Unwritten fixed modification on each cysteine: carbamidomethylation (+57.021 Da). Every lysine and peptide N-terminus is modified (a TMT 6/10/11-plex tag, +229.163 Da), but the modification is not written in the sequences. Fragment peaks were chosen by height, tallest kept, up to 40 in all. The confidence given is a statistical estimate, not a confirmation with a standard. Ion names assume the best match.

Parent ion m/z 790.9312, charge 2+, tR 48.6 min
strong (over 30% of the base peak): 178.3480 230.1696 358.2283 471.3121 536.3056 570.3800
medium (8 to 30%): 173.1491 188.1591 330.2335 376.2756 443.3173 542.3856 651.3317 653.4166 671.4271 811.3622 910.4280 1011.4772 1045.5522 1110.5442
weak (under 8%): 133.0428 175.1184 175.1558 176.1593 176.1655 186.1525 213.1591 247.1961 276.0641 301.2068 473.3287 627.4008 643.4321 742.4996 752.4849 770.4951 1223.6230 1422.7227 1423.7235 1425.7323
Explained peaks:
376.2756	y_1
536.3056	y_2
651.3317	y_3
811.3622	y_4
910.4280	y_5
1011.4772	y_6
1110.5442	y_7
1223.6230	y_8
358.2283	b_1
471.3121	b_2
570.3800	b_3
671.4271	b_4
770.4951	b_5
1045.5522	b_7
653.4166	b_4-H2O
752.4849	b_5-H2O
330.2335	a_1
443.3173	a_2
542.3856	a_3
643.4321	a_4
742.4996	a_5
213.1591	int LV
276.0641	int CD
133.0428	imm(C(cam))
230.1696	whole tag
Suggested sequence: QLVTVCDCK - confident
PTMs: only the fixed ones; Chemical formula: C61[13C]8H119N15[15N]2O20S2; Explained intensity: 83%; Bond coverage: 8 of 8; Neutral mass: 1579.848 Da; Order taken from the database: none

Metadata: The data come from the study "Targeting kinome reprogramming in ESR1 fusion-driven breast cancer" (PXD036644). The study's record names Homo sapiens and Mus musculus. The enzyme used for digestion was trypsin. Acquisition: HCD on LTQ Orbitrap.